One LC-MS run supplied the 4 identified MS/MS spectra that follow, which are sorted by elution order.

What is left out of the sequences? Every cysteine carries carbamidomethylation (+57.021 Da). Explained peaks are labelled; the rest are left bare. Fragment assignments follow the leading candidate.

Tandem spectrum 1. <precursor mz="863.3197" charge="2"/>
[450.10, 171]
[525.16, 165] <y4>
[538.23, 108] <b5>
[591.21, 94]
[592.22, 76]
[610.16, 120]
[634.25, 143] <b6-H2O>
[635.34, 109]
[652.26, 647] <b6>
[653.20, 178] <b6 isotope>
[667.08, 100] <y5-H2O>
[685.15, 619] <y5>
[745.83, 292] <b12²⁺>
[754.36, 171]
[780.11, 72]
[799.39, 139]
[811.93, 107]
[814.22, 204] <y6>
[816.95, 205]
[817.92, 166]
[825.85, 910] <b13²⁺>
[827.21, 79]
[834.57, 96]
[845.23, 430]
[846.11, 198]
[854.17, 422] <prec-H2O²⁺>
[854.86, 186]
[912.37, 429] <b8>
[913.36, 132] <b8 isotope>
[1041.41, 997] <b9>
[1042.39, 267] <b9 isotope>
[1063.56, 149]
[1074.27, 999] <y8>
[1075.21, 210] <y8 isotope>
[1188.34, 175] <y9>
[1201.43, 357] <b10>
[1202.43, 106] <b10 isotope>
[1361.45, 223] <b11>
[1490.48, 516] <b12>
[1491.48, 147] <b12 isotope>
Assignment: IHTGENPYECCECG - secure, 99%
Matched intensity: 76%

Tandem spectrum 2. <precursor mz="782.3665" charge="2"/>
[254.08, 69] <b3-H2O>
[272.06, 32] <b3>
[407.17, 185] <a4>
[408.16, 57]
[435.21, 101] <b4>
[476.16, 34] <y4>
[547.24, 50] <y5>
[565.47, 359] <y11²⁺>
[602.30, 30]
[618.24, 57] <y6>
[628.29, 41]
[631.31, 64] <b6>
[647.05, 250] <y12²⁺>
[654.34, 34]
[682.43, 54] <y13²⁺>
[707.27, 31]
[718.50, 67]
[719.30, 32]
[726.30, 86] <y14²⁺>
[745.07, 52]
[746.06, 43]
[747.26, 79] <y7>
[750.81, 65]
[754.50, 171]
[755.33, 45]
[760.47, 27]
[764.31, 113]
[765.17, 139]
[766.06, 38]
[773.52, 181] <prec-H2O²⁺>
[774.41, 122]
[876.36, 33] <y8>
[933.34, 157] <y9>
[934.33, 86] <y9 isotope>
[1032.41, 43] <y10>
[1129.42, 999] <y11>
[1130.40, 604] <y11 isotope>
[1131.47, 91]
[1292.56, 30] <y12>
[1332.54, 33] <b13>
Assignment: LSAYPVGEEAAEDGR - secure, 99%
Matched intensity: 75%

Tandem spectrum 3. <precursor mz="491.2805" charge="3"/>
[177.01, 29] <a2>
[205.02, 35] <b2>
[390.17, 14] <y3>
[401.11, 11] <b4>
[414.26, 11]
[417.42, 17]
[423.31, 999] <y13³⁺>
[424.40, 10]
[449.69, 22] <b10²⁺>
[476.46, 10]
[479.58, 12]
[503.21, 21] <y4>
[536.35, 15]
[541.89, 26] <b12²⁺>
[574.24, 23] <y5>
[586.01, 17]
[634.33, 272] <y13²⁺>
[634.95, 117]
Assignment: GFPVGKGLAAALENK - secure, 99%
Matched intensity: 87%

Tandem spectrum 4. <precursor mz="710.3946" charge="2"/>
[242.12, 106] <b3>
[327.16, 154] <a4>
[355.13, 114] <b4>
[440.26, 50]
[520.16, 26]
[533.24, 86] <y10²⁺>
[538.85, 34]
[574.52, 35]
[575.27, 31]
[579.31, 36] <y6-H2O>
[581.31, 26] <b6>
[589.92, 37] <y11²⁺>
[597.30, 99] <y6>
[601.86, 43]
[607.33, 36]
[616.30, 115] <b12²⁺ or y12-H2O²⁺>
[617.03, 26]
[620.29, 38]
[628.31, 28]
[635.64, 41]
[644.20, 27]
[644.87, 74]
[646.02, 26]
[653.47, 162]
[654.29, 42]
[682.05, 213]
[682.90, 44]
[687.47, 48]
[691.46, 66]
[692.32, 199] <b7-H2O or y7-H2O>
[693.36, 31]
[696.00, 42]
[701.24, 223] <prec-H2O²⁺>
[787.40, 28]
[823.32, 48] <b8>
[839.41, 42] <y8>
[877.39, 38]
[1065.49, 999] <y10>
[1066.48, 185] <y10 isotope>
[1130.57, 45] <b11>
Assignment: IGAIPEEIGHLTGL - secure, 99%
Matched intensity: 67%

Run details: Sample conditions: run type: standard; material: synthetic tryptic peptide pool. Setup: Orbitrap Fusion ETD, CID. The fragment scans are low resolution (about ±0.5 m/z). The peptides are synthetic standards.